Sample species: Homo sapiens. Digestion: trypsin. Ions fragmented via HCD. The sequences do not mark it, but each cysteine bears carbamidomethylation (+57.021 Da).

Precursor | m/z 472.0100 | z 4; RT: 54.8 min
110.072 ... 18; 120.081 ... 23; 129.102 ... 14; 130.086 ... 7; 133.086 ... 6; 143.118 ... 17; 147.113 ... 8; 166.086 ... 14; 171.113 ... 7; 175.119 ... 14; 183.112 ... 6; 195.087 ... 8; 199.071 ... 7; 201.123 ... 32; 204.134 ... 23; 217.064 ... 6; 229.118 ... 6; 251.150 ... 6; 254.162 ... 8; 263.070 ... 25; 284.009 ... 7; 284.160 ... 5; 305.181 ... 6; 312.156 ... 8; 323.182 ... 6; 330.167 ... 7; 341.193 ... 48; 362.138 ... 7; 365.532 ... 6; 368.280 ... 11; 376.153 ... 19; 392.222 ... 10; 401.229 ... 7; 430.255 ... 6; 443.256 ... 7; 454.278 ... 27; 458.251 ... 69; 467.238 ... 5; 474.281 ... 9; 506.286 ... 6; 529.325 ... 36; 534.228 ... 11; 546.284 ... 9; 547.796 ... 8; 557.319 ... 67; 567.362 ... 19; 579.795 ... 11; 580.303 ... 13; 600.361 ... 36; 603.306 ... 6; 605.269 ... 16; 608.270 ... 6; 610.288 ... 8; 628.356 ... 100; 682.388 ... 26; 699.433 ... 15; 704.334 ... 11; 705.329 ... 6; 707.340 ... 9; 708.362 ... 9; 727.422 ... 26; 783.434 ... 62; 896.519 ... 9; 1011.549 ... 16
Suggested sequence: RPFGVAVM[Oxidation]DITDIIHGK
Reliability: 90%
Modifications: oxidation on M8; Calculated mass: 1883.9928 Da; Backbone bonds with an ion: 15 of 16; Source protein: Dedicator of cytokinesis protein 5 (DOCK5, Q9H7D0); Protein positions: 320-336; Taxon: Homo sapiens; Stretches of unproven order: R1-P2
Peak identities: 110.072 is immonium H, 120.081 is immonium F, 129.102 is y_1-H2O, 130.086 is y_1-NH3, 143.118 is int. VA-CO, 147.113 is y_1, 171.113 is int. VA, 195.087 is int. HG, 201.123 is int. DI-CO, 204.134 is y_2, 229.118 is int. DI, 251.150 is int. IH, 254.162 is b_2, 263.070 is int. M[Oxidation]D, 312.156 is int. DIT-H2O, 323.182 is y_3-H2O, 330.167 is int. DIT, 341.193 is y_3, 362.138 is int. VM[Oxidation]D, 376.153 is int. M[Oxidation]DI, 392.222 is y_7^2, 401.229 is b_3, 430.255 is a_4, 454.278 is y_4, 458.251 is b_4, 529.325 is a_5, 547.796 is y_10-CH4SO^2, 557.319 is b_5, 567.362 is y_5, 579.795 is y_10^2, 580.303 is b_16^3, 600.361 is a_6, 628.356 is b_6, 682.388 is y_6, 699.433 is a_7, 727.422 is b_7, 783.434 is y_7, 896.519 is y_8, 1011.549 is y_9